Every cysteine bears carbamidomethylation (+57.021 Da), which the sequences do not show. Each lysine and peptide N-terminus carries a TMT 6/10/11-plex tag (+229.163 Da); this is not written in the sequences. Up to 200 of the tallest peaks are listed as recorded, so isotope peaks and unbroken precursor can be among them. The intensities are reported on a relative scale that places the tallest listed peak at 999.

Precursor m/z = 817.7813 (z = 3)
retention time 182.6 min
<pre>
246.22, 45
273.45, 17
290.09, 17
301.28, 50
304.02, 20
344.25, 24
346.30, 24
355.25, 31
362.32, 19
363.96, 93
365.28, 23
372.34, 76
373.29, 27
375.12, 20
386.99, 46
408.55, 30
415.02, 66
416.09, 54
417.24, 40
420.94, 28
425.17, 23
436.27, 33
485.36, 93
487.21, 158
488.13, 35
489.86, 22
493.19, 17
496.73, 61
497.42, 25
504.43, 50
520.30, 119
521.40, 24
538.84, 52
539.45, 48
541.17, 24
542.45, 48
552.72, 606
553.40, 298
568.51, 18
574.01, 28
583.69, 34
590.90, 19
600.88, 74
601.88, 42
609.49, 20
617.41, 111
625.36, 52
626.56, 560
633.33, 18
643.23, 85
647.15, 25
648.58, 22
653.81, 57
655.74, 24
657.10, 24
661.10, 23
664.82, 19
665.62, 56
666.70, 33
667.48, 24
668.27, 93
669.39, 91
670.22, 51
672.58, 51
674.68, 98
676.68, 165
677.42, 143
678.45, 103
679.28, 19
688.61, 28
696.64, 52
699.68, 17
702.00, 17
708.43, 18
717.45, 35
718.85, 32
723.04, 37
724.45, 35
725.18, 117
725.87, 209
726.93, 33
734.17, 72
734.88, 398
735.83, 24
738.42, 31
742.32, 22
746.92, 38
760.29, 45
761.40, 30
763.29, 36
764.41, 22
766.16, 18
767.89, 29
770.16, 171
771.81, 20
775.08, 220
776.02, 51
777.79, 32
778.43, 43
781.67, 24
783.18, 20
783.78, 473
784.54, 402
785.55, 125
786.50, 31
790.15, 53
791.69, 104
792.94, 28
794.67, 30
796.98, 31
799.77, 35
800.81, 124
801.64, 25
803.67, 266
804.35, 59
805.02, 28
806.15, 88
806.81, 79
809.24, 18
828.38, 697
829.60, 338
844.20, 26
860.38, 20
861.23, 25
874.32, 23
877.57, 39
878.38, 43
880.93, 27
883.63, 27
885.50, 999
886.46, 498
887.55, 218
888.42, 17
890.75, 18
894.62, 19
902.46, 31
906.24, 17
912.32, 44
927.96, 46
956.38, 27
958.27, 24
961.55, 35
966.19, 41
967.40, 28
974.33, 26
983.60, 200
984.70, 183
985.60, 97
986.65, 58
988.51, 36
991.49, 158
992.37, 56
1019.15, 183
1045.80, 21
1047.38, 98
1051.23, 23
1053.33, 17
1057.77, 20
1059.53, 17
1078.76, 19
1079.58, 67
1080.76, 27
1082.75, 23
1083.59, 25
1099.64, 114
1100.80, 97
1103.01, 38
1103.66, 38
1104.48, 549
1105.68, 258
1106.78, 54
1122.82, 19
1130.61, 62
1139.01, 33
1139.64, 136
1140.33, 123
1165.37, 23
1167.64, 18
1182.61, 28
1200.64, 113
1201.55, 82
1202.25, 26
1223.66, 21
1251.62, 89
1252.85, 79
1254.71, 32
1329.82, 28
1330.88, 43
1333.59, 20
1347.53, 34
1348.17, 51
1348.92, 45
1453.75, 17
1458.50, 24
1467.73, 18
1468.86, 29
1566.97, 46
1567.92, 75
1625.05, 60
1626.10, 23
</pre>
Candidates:
* AAIGTFSNIFTDVGPMLAGLAR (99%)
Modifications: only the fixed ones
Chemical formula: C108[13C]4H180N27[15N]O31S
Calculated monoisotopic mass: 2450.3195 Da
Matched intensity: 43%
Bond coverage: 11 of 21
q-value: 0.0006
From protein: E3 ubiquitin-protein ligase (PAPYR_3188, A0ABQ8UN07)
Protein positions: 2784-2805
Measured neutral mass: 2450.322 Da
Ion assignments: b3 = 485.36, y5 = 487.21, y5 M+1 = 488.13, b9^2 = 552.72, b5-H2O = 625.36, b10^2 = 626.56, b5 = 643.23, b11-H2O^2 or b11-NH3^2 = 668.27, y13^2 = 674.68, b11^2 = 676.68, b12-H2O^2 or b12-NH3^2 = 725.87, b12^2 = 734.88, b13-H2O^2 = 775.08, b13^2 = 783.78, y8 = 828.38, y9 = 885.50, y9 M+1 = 886.46, b8 = 991.49, b8 M+1 = 992.37, b19^2 = 1047.38, y11 = 1099.64, y11 M+1 = 1100.80, b9 = 1104.48, y12 = 1200.64, y12 M+1 = 1201.55, b10 = 1251.62, b12 = 1467.73

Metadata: The sample under study is from Paratrimastix pyriformis. Recorded for this sample: material: cells; tmt channels: differential centrifugation subcellular fractions (LOPIT). Proteolytic enzyme: trypsin. These are CID spectra acquired on Orbitrap Fusion. The fragment scans are low resolution (about ±0.5 m/z).